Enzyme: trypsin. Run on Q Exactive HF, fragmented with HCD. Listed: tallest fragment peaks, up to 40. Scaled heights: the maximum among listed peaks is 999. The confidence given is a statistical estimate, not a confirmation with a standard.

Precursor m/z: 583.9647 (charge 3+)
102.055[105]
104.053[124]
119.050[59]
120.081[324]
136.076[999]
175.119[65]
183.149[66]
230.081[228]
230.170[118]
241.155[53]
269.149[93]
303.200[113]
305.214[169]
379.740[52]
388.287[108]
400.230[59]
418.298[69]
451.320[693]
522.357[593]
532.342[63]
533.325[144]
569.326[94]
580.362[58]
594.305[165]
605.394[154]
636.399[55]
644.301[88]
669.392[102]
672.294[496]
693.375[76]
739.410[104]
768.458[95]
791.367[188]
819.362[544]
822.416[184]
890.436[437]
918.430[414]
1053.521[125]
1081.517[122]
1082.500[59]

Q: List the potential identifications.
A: [+42.0106]-ASGREEFVYM[+15.9949]AK[+304.2071] (confidence 0.99)

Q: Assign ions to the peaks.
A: imm. E = 102.06 | imm. M = 104.05 | imm. F = 120.08 | imm. Y = 136.08 | tag ion = 305.21 | y1 = 451.32 | y2 = 522.36 | y3-CH4SO = 605.39 | a6 = 644.30 | y3 = 669.39 | b6 = 672.29 | y4-CH4SO = 768.46 | a7 = 791.37 | b7 = 819.36 | a8 = 890.44 | b8 = 918.43

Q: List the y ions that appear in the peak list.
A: y1, y2 and y3.